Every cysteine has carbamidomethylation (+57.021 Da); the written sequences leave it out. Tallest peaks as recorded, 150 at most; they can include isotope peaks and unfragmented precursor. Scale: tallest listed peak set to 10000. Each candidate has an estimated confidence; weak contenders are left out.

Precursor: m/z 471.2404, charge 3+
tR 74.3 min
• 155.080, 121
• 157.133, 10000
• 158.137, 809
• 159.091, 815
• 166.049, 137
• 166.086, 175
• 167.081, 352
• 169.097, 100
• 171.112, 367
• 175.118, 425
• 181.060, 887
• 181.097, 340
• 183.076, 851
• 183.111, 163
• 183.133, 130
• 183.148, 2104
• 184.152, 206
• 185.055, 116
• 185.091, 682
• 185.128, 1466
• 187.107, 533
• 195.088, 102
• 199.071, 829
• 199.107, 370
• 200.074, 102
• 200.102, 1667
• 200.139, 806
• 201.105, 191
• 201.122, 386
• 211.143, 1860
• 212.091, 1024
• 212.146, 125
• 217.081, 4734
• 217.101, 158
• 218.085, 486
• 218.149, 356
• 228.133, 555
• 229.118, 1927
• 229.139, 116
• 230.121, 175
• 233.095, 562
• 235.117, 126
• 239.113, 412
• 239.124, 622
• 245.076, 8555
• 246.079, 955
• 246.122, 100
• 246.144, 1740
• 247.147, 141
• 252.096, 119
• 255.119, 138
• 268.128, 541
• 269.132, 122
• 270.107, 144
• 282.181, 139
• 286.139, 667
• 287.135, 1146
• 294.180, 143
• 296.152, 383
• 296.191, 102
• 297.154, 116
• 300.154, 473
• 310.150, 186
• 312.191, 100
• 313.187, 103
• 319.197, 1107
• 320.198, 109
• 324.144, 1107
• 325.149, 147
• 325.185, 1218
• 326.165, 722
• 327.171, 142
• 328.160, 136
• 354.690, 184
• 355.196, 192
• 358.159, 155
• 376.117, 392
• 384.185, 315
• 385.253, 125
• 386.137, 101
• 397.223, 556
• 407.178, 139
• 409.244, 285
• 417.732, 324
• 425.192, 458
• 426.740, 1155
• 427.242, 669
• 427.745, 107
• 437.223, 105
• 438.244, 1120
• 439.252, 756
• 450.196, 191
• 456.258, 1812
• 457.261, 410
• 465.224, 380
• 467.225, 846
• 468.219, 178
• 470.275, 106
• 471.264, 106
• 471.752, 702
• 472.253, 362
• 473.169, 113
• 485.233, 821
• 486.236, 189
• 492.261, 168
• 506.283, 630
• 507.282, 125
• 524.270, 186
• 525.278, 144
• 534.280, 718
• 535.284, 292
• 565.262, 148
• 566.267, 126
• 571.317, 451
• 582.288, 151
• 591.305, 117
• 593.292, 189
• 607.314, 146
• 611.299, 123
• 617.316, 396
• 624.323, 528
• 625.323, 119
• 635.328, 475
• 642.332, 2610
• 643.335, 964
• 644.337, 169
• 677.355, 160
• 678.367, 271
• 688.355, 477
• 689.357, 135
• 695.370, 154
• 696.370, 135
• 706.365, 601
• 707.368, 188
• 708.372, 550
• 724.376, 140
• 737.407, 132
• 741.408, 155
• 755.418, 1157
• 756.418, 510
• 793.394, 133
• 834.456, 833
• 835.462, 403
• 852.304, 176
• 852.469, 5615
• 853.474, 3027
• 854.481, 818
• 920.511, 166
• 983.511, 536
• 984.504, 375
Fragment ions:
mz,ion
218.149,y_2 +AK
319.197,y_3 +T
456.258,y_4 +H
642.332,y_5 +W
755.418,y_6 +L
852.469,y_7 +P
426.740,y_7^2
983.511,y_8 +M
492.261,y_8^2
185.128,b_2 +AI
300.154,b_3 +D
200.139,y_2-18
201.122,y_2-17
438.244,y_4-18
624.323,y_5-18
737.407,y_6-18
834.456,y_7-18
417.732,y_7-18^2
157.133,a_2
310.150,int. HTA
358.159,int. IDE
376.117,int. DEM
397.223,int. PLW
425.192,int. WHT
473.169,int. DEMP
534.280,int. PLWH
635.328,int. PLWHT
706.365,int. PLWHTA
159.091,immonium W
158.137,a_2+i
320.198,y_3+i
427.242,y_7^2+i
427.745,y_7^2+2i
457.261,y_4+i
535.284,int. PLWH+i
625.323,y_5-18+i
643.335,y_5+i
644.337,y_5+2i
707.368,int. PLWHTA+i
756.418,y_6+i
835.462,y_7-18+i
853.474,y_7+i
854.481,y_7+2i
Best candidate: AIDEMPLWHTAK
Certainty: 99%
Elemental formula: C64H98N16O18S
Monoisotopic mass: 1410.6966 Da
Precursor error: +2.0 ppm
Share of listed intensity explained: 44%
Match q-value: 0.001
From protein: Plastocyanin-like domain-containing protein (NIDE3519, D8PIW7)
Measured neutral mass: 1410.699 Da
Order not shown by the fragments: A1-I2, A11-K12

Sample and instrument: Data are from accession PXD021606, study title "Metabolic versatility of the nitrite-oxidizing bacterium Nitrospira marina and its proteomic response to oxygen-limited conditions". The specimen is from Nitrospira marina Nb-295. The sample: strain: Nb-295; material: cells. Digestion of the proteins employed trypsin. Run on Q Exactive.